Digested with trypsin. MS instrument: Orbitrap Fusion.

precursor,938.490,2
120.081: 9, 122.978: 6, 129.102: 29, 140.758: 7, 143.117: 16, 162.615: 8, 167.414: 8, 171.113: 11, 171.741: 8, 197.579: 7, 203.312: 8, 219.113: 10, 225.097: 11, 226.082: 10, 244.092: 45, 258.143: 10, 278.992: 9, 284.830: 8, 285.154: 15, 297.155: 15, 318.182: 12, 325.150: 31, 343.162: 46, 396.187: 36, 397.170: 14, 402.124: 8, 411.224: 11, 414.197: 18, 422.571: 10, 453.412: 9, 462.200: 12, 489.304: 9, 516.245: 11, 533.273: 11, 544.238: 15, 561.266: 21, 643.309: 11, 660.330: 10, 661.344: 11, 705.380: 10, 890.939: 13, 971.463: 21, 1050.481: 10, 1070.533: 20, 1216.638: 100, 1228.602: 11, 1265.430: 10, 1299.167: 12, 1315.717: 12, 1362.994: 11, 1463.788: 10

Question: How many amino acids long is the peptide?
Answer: 17 residues long.

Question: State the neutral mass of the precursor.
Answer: The neutral mass is 1874.965 Da, from (m/z − 1.00728) × 2.

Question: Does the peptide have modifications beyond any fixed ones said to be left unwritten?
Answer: No, there is none to report.

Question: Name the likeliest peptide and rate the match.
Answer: ENVAFVPVDVTSEKDVK (very high, 99%)

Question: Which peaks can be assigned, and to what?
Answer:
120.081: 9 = imm. F, 122.978: 6 = ?, 129.102: 29 = y1-H2O, 140.758: 7 = ?, 143.117: 16 = int VA-CO, 162.615: 8 = ?, 167.414: 8 = ?, 171.113: 11 = int VA, 171.741: 8 = ?, 197.579: 7 = ?, 203.312: 8 = ?, 219.113: 10 = int AF, 225.097: 11 = ?, 226.082: 10 = b2-H2O, 244.092: 45 = b2, 258.143: 10 = int EK, 278.992: 9 = ?, 284.830: 8 = ?, 285.154: 15 = int NVA, 297.155: 15 = ?, 318.182: 12 = int VAF, 325.150: 31 = b3-H2O, 343.162: 46 = b3, 396.187: 36 = b4-H2O, 397.170: 14 = b4-NH3, 402.124: 8 = ?, 411.224: 11 = int VPVD, 414.197: 18 = b4, 422.571: 10 = ?, 453.412: 9 = ?, 462.200: 12 = ?, 489.304: 9 = y4, 516.245: 11 = ?, 533.273: 11 = a5, 544.238: 15 = b5-NH3, 561.266: 21 = b5, 643.309: 11 = b6-NH3, 660.330: 10 = b6, 661.344: 11 = ?, 705.380: 10 = y6, 890.939: 13 = ?, 971.463: 21 = ?, 1050.481: 10 = ?, 1070.533: 20 = b10, 1216.638: 100 = y11, 1228.602: 11 = ?, 1265.430: 10 = ?, 1299.167: 12 = ?, 1315.717: 12 = y12, 1362.994: 11 = ?, 1463.788: 10 = ?

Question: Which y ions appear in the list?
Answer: y4, y6, y11 and y12.

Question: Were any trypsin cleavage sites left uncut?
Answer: 1; cleavage was missed after K14.